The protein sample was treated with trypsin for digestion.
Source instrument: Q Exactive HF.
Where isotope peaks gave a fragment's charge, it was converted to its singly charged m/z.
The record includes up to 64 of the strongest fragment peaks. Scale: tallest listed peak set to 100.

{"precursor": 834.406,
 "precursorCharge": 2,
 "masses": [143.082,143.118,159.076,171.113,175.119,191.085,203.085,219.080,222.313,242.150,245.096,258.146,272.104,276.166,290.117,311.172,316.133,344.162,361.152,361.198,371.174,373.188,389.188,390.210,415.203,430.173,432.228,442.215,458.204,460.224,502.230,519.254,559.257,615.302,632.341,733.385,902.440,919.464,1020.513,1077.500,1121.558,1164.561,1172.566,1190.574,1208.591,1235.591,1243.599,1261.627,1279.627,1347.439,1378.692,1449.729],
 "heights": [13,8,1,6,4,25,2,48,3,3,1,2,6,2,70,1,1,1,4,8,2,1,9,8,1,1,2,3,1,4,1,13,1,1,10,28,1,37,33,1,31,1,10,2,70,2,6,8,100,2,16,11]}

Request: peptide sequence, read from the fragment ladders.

The precursor ion at m/z 834.406 carries charge 2+, so its neutral mass is 1666.797 Da.

The y ions, taken from the C-terminus, build up from water plus a proton (19.018):
y1 175.119: +156.101 = R
y2 276.166: +101.047 = T
y3 390.210: +114.044 = N
y4 519.254: +129.044 = E
y5 632.341: +113.087 = L/I
y6 733.385: +101.044 = T
y7 919.464: +186.079 = W
y8 1020.513: +101.049 = T
y9 1121.558: +101.045 = T
y10 1208.591: +87.033 = S
y11 1279.627: +71.036 = A
y12 1378.692: +99.065 = V
y13 1449.729: +71.037 = A
Going from the last y ion to the whole peptide (MH+): 218.08 = possibly A + M(+15.99), or M + S (order not shown)

The b ions, taken from the N-terminus, build up from a proton (1.007):
b2 219.080: +218.073 = possibly A + M(+15.99), or M + S (order not shown)
b3 290.117: +71.037 = A
b4 389.188: +99.071 = V
b5 460.224: +71.036 = A

Result: [218.073]AVASTTWTLENTR, incomplete where a mass is shown. Mass does not tell L from I, so L stands for either.

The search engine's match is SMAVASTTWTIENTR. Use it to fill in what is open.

Gap 218.073 -> SM (218.073)
Total: 1666.798 Da calculated, 1666.797 Da from the precursor.

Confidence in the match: very high, 99%
Identified fragments: {"int. AV-CO": 143.118, "int. AS": 159.076, "int. AV": 171.113, "y1": 175.119, "a2": 191.085, "int. MA": 203.085, "b2": 219.080, "int. AVA": 242.150, "int. VAS": 258.146, "b3-H2O": 272.104, "y2": 276.166, "b3": 290.117, "b4-H2O": 371.174, "int. MAVA": 373.188, "b4": 389.188, "y3": 390.210, "a5": 432.228, "b5-H2O": 442.215, "b5": 460.224, "y4-NH3": 502.230, "y4": 519.254, "y5": 632.341, "y6": 733.385, "y7-NH3": 902.440, "y7": 919.464, "y8": 1020.513, "y9": 1121.558, "y10-H2O": 1190.574, "y10": 1208.591, "y11-H2O": 1261.627, "y11": 1279.627, "y12": 1378.692, "y13": 1449.729}